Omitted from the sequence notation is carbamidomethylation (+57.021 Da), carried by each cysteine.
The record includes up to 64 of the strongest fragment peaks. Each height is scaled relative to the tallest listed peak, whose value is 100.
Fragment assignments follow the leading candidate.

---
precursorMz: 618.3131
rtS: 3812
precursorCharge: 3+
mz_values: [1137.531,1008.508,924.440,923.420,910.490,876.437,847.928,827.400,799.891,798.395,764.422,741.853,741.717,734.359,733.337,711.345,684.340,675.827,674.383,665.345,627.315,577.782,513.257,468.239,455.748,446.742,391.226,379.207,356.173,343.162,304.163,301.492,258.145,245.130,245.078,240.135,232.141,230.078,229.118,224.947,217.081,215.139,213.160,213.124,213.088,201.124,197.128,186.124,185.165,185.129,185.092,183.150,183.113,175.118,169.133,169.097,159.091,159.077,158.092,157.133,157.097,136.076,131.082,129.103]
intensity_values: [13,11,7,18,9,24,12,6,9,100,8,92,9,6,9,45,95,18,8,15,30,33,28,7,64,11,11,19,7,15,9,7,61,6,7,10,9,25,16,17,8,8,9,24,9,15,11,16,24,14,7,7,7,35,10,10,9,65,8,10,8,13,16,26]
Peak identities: 175.118 [y1] | 232.141 [y2] | 379.207 [y3] | 391.226 [y6^2] | 910.490 [y7] | 455.748 [y7^2] | 513.257 [y8^2] | 577.782 [y9^2] | 627.315 [y10^2] | 684.340 [y11^2] | 741.853 [y12^2] | 798.395 [y13^2] | 847.928 [y14^2] | 876.437 [y15^2] | 159.077 [b2] | 258.145 [b3] | 158.092 [y1-NH3] | 665.345 [y5-NH3] | 764.422 [y6-NH3] | 446.742 [y7-H2O^2] | 1137.531 [y9-NH3] | 675.827 [y11-NH3^2] | 733.337 [y12-NH3^2] | 240.135 [b3-H2O] | 468.239 [b5-H2O] | 131.082 [a2] | 129.103 [int(GV-CO)] | 157.097 [int(GV)] | 185.165 [int(VL-CO)] | 201.124 [int(LD-CO)] | 213.160 [int(VL)] | 217.081 [int(ED-CO)] | 229.118 [int(LD)] | 230.078 [int(DN)] | 245.078 [int(ED)] | 343.162 [int(LDN)]
Proposed peptides:
#1 TGVLDNVEDEVFRFGR	0.99
Chemical formula: C81H125N23O27
Calculated mass: 1851.9115 Da
Mass error: +3.2 ppm
Share of listed intensity explained: 75%
Bond coverage: 13 of 15
Precursor neutral mass: 1851.917 Da
Residues whose order the peaks leave open: V11-R13

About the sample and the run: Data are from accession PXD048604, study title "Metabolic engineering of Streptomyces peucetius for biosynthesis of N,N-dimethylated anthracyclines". The sample is from Streptomyces peucetius subsp. caesius. The enzyme used for digestion was trypsin. The instrument in this experiment was Q Exactive HF; ions were fragmented by HCD.